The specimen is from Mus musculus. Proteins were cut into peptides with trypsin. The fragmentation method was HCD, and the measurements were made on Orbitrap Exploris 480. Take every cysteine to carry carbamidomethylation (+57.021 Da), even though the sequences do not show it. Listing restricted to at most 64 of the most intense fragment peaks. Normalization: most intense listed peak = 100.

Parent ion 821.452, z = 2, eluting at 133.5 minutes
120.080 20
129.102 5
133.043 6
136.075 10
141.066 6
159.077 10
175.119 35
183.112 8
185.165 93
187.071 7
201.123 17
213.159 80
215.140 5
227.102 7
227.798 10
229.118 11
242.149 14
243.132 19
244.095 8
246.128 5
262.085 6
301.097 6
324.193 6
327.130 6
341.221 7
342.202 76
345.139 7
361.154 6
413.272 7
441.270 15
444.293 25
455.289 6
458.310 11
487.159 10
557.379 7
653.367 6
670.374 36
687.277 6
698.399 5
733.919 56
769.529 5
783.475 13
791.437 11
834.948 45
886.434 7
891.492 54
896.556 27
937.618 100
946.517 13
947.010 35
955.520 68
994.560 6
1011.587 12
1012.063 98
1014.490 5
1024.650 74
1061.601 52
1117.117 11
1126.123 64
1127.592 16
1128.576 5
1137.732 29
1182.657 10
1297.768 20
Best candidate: N(deam)AGTCLSPAVIVGLLR
Estimated probability: 0.98
Modifications: deamidation on N1 | Molecular formula: C71H124N20O22S | Theoretical neutral mass: 1640.8920 Da | Bond coverage: 10 of 15 | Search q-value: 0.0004 | Protein match: D-3-phosphoglycerate dehydrogenase (Phgdh, Q61753) | Location: 365-380 | Species: Mus musculus | Order not shown by the fragments: N1-A2, P8-A9, V10-I11, G13-L15
Annotated peaks: 133.043 = immonium C(cam) | 159.077 = a2 | 175.119 = y1 | 187.071 = b2 | 244.095 = b3 | 327.130 = b4-H2O | 345.139 = b4 | 361.154 = int CLS | 458.310 = y4 | 487.159 = b5-H2O | 557.379 = y5 | 687.277 = b7-H2O | 769.529 = y7 | 937.618 = y9 | 1024.650 = y10 | 1137.732 = y11 | 1297.768 = y12